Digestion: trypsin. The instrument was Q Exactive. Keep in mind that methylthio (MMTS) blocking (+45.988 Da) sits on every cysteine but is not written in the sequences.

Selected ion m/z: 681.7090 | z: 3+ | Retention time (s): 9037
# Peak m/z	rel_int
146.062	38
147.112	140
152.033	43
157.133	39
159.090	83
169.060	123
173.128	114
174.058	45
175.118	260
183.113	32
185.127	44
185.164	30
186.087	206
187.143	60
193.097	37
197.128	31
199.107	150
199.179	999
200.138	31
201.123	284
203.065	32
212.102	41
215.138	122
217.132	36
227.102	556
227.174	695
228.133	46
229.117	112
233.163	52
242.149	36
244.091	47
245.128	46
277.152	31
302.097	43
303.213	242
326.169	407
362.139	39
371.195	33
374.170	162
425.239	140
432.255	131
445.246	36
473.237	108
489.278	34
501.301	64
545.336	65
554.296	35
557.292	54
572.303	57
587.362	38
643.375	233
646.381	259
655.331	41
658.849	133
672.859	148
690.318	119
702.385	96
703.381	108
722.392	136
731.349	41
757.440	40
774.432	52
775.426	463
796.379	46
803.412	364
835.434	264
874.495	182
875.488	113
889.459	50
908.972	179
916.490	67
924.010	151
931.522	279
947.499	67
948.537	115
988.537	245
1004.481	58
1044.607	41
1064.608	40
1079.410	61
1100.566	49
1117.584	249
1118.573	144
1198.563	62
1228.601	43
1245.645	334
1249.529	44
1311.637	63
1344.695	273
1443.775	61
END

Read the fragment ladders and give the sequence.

In neutral form, the 3+ precursor at m/z 681.7090 has a mass of 2042.105 Da.

The y-ion series, read from the C-terminus, with a start of 19.018 (water plus a proton):
y1 175.118: +156.100 = R
y2 303.213: +128.095 = K
y3 432.255: +129.042 = E
y4 545.336: +113.081 = L/I
y5 646.381: +101.045 = T
y6 775.426: +129.045 = E
y7 874.495: +99.069 = V
y8 988.537: +114.042 = N
y9 1117.584: +129.047 = E
y10 1245.645: +128.061 = Q
y11 1344.695: +99.050 = V
y12 1443.775: +99.080 = V
From the last y ion to the whole peptide (MH+): 599.34 = a stretch of undetermined residues

From these steps alone: <599.34>VVQENVETLEKR. Mass does not tell L from I, so L stands for either.

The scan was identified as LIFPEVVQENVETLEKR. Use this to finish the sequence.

LIFPE accounts for the 599.34 gap (calc. 599.332).
The whole peptide comes to 2042.105 Da, against 2042.105 measured.

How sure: 0.99
Fragment assignments:
  199.179 a2
  227.174 b2
  227.102 internal-PE
  775.426 y6
  326.169 internal-PEV
  1245.645 y10
  201.123 internal-EV-CO
  1344.695 y11
  835.434 y14++
  175.118 y1
  646.381 y5
  1117.584 y9
  988.537 y8
  303.213 y2
  874.495 y7
  908.972 y15++
  374.170 internal-FPE
  199.107 internal-PE-CO
  672.859 y11++
  425.239 internal-PEVV
  722.392 y12++
  432.255 y3
  215.138 internal-TL
  229.117 internal-EV
  473.237 internal-FPEV
  545.336 y4
  1443.775 y12
  187.143 internal-TL-CO
  557.292 y14+++
  1100.566 y9-NH3
  244.091 internal-EN
  228.133 internal-VQ
  245.128 internal-FP
  1228.601 y10-NH3
  217.132 internal-FP-CO
  197.128 internal-TL-H2O
  200.138 internal-VQ-CO